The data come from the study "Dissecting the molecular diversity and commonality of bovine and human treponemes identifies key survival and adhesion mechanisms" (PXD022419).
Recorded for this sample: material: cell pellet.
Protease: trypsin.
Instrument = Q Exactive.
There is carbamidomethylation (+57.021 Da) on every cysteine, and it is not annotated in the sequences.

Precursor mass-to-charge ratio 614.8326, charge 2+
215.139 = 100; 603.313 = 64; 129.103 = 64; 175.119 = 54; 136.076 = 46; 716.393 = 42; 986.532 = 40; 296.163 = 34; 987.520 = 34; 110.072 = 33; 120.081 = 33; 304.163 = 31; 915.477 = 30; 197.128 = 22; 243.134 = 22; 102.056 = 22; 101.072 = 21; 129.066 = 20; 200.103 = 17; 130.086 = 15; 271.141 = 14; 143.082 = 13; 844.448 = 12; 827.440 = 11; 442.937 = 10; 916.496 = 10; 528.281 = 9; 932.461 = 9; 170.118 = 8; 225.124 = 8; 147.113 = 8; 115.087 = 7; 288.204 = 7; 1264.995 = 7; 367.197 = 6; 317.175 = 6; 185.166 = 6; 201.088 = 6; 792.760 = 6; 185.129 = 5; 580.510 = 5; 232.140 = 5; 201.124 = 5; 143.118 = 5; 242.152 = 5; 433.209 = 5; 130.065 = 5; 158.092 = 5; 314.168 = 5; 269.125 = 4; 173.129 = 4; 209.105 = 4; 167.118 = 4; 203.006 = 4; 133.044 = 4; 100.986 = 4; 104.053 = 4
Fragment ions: 175.12 = y1 +R, 304.16 = y2 +E, 433.21 = y3 +E, 603.31 = y5 +GI, 716.39 = y6 +L, 844.45 = y7 +Q, 915.48 = y8 +A, 986.53 = y9 +A, 243.13 = b2 +EI, 314.17 = b3 +A, 158.09 = y1-NH3, 528.28 = y4-H2O, 827.44 = y7-NH3, 225.12 = b2-H2O, 296.16 = b3-H2O, 367.20 = b4-H2O, 102.06 = a1, 215.14 = a2, 115.09 = internal-AA-CO, 143.08 = internal-AA, 185.13 = internal-IA, 200.10 = internal-AQ, 242.15 = internal-QL, 271.14 = internal-AAQ, 101.07 = immonium Q
Shortlist:
1. EIAAQLGIEER | near certain, 99%
Molecular formula: C52H89N15O19; Share of listed intensity explained: 59%; Backbone bonds with an ion: 8 of 10; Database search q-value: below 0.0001; Observed mass: 1227.651 Da; Order taken from the database: E1-I2, G7-I8